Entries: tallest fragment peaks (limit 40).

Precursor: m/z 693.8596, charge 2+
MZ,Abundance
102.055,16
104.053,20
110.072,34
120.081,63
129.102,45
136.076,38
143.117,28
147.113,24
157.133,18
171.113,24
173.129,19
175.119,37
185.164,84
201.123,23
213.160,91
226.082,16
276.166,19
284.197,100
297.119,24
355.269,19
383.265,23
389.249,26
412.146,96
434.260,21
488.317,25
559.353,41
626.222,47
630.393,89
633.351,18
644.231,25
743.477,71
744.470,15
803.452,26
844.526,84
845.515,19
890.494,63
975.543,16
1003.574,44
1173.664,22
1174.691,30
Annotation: {"immonium M": 104.053, "AV-CO internal": 143.117, "AV internal": 171.113, "y1": 175.119, "b2": 226.082, "y2": 276.166, "b3": 297.119, "y3": 389.249, "b4": 412.146, "y4": 488.317, "y5": 559.353, "b6-H2O": 626.222, "y6": 630.393, "b6": 644.231, "y7": 743.477, "y8": 844.526}
Best candidate: (pyro)-QNADMTLAAVLTR, firm, 99%
Calculated monoisotopic mass: 1385.6973 Da | Error: +5.3 ppm | Cleavages seen: 11 of 12 | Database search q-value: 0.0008 | Source protein: Meso-diaminopimelate D-dehydrogenase (HMP0721_2253, E6MJR8) | Precursor neutral mass: 1385.705 Da | Order taken from the database: Q1-N2
Probably mixed in: VLAVLSGIAQSLSK (2+, m/z 693.42): y1 147.113, b2 213.160, b3 284.197, b4 383.265, y4 434.260, y6 633.351, y9 890.494, y10 1003.574

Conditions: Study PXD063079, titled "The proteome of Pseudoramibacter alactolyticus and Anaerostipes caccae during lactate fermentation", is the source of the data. The study covers Anaerostipes caccae and Pseudoramibacter alactolyticus. Sample conditions: material: cells; time: mid-exponential phase. The proteins underwent trypsin digestion. Mass spectrometer Q Exactive, fragmentation HCD.